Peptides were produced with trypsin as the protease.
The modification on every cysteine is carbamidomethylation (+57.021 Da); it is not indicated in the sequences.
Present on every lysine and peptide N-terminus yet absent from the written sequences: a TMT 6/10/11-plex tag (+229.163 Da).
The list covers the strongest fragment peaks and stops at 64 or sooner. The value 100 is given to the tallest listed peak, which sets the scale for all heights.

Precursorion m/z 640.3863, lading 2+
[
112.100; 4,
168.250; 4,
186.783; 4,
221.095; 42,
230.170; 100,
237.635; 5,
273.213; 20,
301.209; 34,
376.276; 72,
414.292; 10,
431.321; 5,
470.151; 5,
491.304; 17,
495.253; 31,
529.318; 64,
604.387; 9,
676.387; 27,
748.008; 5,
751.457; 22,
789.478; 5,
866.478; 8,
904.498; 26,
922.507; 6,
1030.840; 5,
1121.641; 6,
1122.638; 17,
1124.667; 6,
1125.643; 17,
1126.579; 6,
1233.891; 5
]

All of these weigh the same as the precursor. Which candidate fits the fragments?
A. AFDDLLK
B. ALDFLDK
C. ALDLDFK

Result: B, ALDFLDK.

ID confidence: near certain, 99%
Interpreted peaks: 230.170 cleaved tag, 273.213 a1, 301.209 b1, 376.276 y1, 414.292 b2, 491.304 y2, 529.318 b3, 604.387 y3, 676.387 b4, 751.457 y4, 789.478 b5, 866.478 y5, 904.498 b6